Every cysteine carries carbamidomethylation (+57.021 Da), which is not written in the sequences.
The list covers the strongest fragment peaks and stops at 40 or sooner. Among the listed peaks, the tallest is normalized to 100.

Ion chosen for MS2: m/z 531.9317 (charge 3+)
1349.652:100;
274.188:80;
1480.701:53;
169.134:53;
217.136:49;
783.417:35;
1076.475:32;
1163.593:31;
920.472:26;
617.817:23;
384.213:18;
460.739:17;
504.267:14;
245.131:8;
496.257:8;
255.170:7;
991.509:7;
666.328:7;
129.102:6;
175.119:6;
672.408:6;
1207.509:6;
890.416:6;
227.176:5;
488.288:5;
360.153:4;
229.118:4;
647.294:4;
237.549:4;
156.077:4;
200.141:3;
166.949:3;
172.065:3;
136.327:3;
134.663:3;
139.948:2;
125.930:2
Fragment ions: 175.119 = y1 +R | 274.188 = y2 +V | 488.288 = y4 +VD | 783.417 = y7 +GTH | 920.472 = y8 +H | 460.739 = y8^2 | 991.509 = y9 +A | 496.257 = y9^2 | 1163.593 = y11 +TA | 617.817 = y12^2 +A | 1349.652 = y13 +D | 1480.701 = y14 +M | 245.131 = b2 +LM | 666.328 = y13-H2O^2 | 217.136 = a2
Best hit: LMDATAAHGTHVDVR
How sure: 99%
Other contenders: none
Calculated mass: 1592.7729 Da
Mass error: +0.2 ppm
Bond coverage: 10 of 14
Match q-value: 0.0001
Protein: Leucine-rich PPR motif-containing protein, mitochondrial-like (LOC113501818, A0A7E5WDZ9)
Protein positions: 809-823
Taxon: Trichoplusia ni
Order taken from the database: T5-A6, G9-H11, V12-D13

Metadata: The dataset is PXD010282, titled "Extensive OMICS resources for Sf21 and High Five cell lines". Species in the dataset: Spodoptera frugiperda and Trichoplusia ni. Conditions of this sample: strain: High Five; material: cells; extract: tryptic peptides, high pH reversed-phase prefractionated; method: MaxQuant Andromeda peak list, HCD FTMS. Protease used: trypsin. Fragments with a clear isotope pattern were recalculated as singly charged ions.